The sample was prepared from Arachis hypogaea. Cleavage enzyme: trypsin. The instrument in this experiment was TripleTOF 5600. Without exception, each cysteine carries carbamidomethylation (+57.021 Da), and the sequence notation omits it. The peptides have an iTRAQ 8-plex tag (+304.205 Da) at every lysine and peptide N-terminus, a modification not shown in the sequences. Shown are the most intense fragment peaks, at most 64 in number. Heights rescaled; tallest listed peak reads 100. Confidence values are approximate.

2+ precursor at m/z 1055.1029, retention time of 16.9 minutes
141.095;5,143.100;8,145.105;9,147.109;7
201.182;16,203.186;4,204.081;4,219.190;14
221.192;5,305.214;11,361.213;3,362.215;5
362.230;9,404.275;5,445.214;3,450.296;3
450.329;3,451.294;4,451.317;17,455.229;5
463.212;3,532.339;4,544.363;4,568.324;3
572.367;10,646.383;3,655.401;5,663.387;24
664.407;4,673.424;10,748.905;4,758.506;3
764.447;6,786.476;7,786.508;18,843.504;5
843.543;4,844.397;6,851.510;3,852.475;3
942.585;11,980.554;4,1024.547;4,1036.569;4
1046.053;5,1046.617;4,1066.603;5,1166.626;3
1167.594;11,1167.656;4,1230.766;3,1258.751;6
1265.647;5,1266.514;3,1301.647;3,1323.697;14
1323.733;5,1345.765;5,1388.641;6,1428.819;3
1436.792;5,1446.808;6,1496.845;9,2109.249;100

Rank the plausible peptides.
GPITIGVTSGASTPDK
How sure: near certain

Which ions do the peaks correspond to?
305.214 = intact tag, 362.230 = b1, 451.317 = y1, 572.367 = b3, 646.383 = y3-NH3, 655.401 = b4-H2O, 663.387 = y3, 673.424 = b4, 758.506 = a5, 764.447 = y4, 786.508 = b5, 942.585 = b7, 1167.594 = y9, 1258.751 = b11, 1323.697 = y11, 1345.765 = b12, 1428.819 = b13-H2O, 1436.792 = y12, 1446.808 = b13

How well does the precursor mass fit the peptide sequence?
Referenced to the computed m/z of 1055.1042, the error is -1.2 ppm.

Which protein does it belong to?
4-hydroxy-3-methylbut-2-enyl diphosphate reductase (Ahy_B03g068148, A0A445A8U5), residues 427 to 442.

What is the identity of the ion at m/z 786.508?
Peak m/z 786.508 -> b5: the first 5 residues (GPITI), charge 1+.